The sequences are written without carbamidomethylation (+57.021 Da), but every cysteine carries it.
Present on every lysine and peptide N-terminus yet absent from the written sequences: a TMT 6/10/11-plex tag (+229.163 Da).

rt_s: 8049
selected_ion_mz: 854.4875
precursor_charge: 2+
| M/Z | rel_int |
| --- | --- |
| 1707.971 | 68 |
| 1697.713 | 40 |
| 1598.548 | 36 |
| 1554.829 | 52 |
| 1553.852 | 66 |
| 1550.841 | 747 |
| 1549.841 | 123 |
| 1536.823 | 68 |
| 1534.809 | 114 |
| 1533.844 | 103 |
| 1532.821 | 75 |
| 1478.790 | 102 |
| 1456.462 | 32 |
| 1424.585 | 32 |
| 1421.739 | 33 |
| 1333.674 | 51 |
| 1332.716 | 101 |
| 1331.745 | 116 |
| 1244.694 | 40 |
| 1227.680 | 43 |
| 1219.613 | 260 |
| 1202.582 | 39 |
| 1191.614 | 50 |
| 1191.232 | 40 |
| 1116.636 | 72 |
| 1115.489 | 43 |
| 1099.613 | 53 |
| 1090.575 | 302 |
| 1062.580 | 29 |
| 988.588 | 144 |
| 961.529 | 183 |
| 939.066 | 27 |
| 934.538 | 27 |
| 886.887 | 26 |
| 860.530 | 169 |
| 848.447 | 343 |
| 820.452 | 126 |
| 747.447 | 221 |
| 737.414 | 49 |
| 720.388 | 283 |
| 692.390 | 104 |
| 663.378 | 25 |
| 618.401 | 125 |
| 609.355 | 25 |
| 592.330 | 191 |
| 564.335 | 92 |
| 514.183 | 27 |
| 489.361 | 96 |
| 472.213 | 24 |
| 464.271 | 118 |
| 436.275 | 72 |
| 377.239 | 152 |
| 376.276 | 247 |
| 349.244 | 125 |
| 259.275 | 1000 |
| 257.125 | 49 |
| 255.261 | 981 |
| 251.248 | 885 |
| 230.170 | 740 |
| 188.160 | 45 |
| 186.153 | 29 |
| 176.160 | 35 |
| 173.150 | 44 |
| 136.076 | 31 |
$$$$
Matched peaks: 230.170 -> intact tag; 349.244 -> a1; 376.276 -> y1; 377.239 -> b1; 436.275 -> a2; 464.271 -> b2; 472.213 -> SQQQ internal; 489.361 -> y2; 564.335 -> a3; 592.330 -> b3; 618.401 -> y3; 692.390 -> a4; 720.388 -> b4; 747.447 -> y4; 820.452 -> a5; 848.447 -> b5; 860.530 -> y5; 961.529 -> b6; 988.588 -> y6; 1062.580 -> a7; 1090.575 -> b7; 1099.613 -> y7-17; 1116.636 -> y7; 1191.614 -> a8; 1202.582 -> b8-17; 1219.613 -> b8; 1227.680 -> y8-17; 1244.694 -> y8; 1331.745 -> y9; 1707.971 -> precursor
Hits:
1. FSQQQLEELK, probability 99%
Mods: only the fixed ones
Formula: C71[13C]8H128N16[15N]2O23
Mass error: -0.3 ppm
Backbone bonds with an ion: 9 of 9
Residues whose order the peaks leave open: none

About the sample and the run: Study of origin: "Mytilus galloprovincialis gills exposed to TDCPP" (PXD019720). Derived from Mytilus galloprovincialis. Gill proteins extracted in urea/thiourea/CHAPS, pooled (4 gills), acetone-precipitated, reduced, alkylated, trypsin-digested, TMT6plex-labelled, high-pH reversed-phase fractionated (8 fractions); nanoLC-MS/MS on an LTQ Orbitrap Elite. Digest: trypsin. Instrument | LTQ Orbitrap Elite.